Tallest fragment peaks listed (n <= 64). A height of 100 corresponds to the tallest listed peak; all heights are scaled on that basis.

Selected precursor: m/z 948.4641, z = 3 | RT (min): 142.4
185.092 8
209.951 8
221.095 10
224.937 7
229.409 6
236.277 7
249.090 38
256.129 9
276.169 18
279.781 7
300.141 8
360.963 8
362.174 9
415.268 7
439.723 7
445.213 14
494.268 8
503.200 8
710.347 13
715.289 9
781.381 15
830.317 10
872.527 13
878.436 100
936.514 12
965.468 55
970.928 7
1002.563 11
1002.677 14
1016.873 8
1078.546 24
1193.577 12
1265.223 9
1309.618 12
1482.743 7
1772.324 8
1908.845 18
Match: M[Oxidation]TLTVFKVPGETNTDDLSPASEAFTR (prob. 0.90)
Modifications: oxidation on M1
Molecular formula: C123H195N31O44S
Precursor mass error: +0.3 ppm
Share of listed intensity explained: 67%
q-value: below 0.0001
Order taken from the database: M1-T2, T4-V8, P9-D15, S21-E22, A23-F24, T25-R26
Annotated peaks: 878.436 = y8; 965.468 = y9; 249.090 = b2; 1078.546 = y10; 276.169 = y2; 781.381 = y7; 445.213 = b4-H2O; 872.527 = b8-CH4SO; 710.347 = y6; 936.514 = b8; 1193.577 = y11; 221.095 = a2; 256.129 = internal SPA; 362.174 = b3; 494.268 = y4; 185.092 = b2-CH4SO; 439.723 = y8++

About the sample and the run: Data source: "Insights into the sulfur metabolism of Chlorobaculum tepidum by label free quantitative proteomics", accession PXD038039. The biological source of the sample is Chlorobaculum tepidum TLS. Experimental condition: material: whole cell lysate; time: 40 hours post incubation. The protease used was trypsin. Precursors were fragmented using HCD.